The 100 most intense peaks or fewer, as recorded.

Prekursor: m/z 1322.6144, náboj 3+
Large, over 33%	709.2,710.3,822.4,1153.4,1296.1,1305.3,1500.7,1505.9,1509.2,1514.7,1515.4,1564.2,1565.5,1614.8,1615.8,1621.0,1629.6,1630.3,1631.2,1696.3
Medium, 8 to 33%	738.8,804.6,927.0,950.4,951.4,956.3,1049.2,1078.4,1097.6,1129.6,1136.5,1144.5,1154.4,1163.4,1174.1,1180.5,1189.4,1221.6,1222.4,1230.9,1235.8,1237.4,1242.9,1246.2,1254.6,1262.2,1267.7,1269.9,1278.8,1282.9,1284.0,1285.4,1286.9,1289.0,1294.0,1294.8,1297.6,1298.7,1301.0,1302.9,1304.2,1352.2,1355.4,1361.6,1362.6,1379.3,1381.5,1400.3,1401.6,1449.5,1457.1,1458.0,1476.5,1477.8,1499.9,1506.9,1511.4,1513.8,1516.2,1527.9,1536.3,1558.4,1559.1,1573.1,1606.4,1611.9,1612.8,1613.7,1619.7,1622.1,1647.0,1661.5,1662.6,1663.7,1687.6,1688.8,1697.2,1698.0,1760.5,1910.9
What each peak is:
709.2: y6
822.4: y7 +L
950.4: y8 +Q
1163.4: y10 +NV
1361.6: y12 +PT
1910.9: y17
1078.4: y19^2 +LM
1400.3: y25^2
1457.1: y26^2 +N
1696.3: y30^2
1246.2: b23^2
1629.6: b30^2
710.3: y6 13C
Sequence: MGGTTQYTVNNQMVNATLMNIADNPTNVQLPGMYNK, carrying a sodium ion in place of a proton (+21.982 Da) at an undetermined site, tentative
Neutral mass: 3964.821 Da

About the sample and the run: The digestion used trypsin. Tandem mass spectra were obtained by CID. Fragments were measured at unit resolution, so match them within 0.5 m/z.